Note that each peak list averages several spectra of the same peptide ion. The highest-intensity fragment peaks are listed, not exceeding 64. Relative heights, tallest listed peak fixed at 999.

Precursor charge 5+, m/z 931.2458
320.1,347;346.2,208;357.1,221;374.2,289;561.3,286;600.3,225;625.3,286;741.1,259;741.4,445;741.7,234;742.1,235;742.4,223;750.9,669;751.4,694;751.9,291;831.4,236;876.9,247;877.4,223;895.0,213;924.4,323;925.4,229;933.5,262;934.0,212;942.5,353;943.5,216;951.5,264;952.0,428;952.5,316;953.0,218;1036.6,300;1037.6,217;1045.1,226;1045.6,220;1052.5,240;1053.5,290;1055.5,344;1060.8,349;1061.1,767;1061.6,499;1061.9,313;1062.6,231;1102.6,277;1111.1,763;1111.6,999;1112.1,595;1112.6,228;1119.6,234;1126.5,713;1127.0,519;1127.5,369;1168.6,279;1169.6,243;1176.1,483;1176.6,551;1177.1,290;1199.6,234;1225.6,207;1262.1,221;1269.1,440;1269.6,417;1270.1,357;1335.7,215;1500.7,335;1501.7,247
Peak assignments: y28^3+ (1061.1), y19^2+ (1126.5), y12^2+ (750.9), y20^2+ (1176.6), y22^2+ (1269.1), y24^3+ (942.5), y12 (1500.7), y15^2+ (933.5), y12 iso1 (1501.7), y14^2+ (876.9), b11 (1199.6), y21^2+ (1225.6)
Possible identities:
1. YTILDNGSFTSC(cam)LPGSDTWSVVGSEIIHDREEQVAEIWNAR (confidence 0.90)
Mods: carbamidomethylation on C12; Molecular formula: C203H307N55O69S; Monoisotopic mass: 4651.1925 Da; Intensity explained: 23%; From protein: LPS-assembly protein LptD (lptD, P31554); Taxon: Escherichia coli

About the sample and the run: The biological source of the sample is Escherichia coli. Ion dissociation was performed by HCD. Low-resolution MS/MS; allow 0.5 m/z on fragment masses.